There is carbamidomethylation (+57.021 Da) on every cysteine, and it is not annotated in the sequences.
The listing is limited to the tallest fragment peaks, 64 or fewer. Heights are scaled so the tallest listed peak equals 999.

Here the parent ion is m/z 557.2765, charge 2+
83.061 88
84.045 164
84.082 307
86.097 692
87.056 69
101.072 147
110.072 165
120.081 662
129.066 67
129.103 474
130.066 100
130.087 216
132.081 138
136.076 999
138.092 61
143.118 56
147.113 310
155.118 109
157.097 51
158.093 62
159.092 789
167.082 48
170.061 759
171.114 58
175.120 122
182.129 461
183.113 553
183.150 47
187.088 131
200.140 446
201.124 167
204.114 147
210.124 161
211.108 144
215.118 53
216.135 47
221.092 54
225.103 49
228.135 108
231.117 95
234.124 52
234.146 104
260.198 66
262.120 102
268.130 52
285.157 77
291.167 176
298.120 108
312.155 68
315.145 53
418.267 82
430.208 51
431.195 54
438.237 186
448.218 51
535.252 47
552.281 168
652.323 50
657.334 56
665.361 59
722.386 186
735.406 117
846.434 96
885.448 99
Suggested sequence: WQFSM(ox)SAIK
Probability correct: 99%
Modifications: oxidation on M5 | Formula: C51H76N12O14S | Calculated mass: 1112.5325 Da | Explained intensity: 38% | Cleavages seen: 4 of 8 | Protein: Transcription elongation regulator 1 (TCERG1, O14776) | Protein positions: 600-608 | Precursor neutral mass: 1112.538 Da
Peak annotations:
83.061 88 unknown
84.045 164 imm Q-17
84.082 307 imm K-17
86.097 692 imm L/I
87.056 69 unknown
101.072 147 imm Q
110.072 165 unknown
120.081 662 imm F
129.066 67 unknown
129.103 474 y_1-18
130.066 100 unknown
130.087 216 y_1-17
132.081 138 unknown
136.076 999 unknown
138.092 61 unknown
143.118 56 unknown
147.113 310 y_1
155.118 109 unknown
157.097 51 unknown
158.093 62 unknown
159.092 789 imm W
167.082 48 unknown
170.061 759 unknown
171.114 58 unknown
175.120 122 unknown
182.129 461 unknown
183.113 553 unknown
183.150 47 unknown
187.088 131 unknown
200.140 446 unknown
201.124 167 y_4-17^2
204.114 147 unknown
210.124 161 unknown
211.108 144 unknown
215.118 53 unknown
216.135 47 unknown
221.092 54 unknown
225.103 49 unknown
228.135 108 unknown
231.117 95 unknown
234.124 52 unknown
234.146 104 unknown
260.198 66 y_2
262.120 102 unknown
268.130 52 unknown
285.157 77 unknown
291.167 176 unknown
298.120 108 b_2-17
312.155 68 unknown
315.145 53 b_2
418.267 82 y_4
430.208 51 unknown
431.195 54 unknown
438.237 186 unknown
448.218 51 unknown
535.252 47 unknown
552.281 168 unknown
652.323 50 unknown
657.334 56 unknown
665.361 59 unknown
722.386 186 unknown
735.406 117 y_7-64
846.434 96 unknown
885.448 99 unknown

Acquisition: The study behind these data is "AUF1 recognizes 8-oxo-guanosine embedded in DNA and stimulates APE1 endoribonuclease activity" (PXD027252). Organism(s): Homo sapiens. Enzyme used for proteolysis: trypsin. Peptides were fragmented with HCD and the spectra were recorded on Q Exactive.